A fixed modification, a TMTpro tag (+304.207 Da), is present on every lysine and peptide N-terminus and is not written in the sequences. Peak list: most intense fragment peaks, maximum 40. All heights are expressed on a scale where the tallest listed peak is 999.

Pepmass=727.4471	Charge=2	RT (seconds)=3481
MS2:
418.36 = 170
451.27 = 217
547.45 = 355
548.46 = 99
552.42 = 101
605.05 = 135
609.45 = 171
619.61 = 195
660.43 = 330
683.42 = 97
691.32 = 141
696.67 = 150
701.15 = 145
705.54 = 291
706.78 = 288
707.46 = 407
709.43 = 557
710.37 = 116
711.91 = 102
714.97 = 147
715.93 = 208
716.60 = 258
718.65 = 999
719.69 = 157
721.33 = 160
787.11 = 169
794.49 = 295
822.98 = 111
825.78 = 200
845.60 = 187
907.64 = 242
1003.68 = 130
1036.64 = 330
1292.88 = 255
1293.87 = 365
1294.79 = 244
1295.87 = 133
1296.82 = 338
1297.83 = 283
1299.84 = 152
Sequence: LEIANGTK, 98%
Modified residues: only the fixed ones
Molecular formula: C52[13C]14H114N12[15N]4O19
Mass error: -0.1 ppm
Explained intensity: 38%
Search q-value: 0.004
Order not shown by the fragments: A4-N5
Annotation:
  418.36 b1
  451.27 y1
  547.45 b2
  548.46 b2 iso1
  552.42 y2
  609.45 y3
  660.43 b3
  718.65 precursor-H2O++
  794.49 y5
  845.60 b5
  907.64 y6
  1003.68 b7
  1036.64 y7

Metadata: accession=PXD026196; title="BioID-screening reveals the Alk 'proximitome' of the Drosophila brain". The sample comes from Drosophila melanogaster. The protease here was trypsin. Run on Orbitrap Fusion Lumos, fragmented with CID. Expect fragment mass errors of up to 0.5 m/z.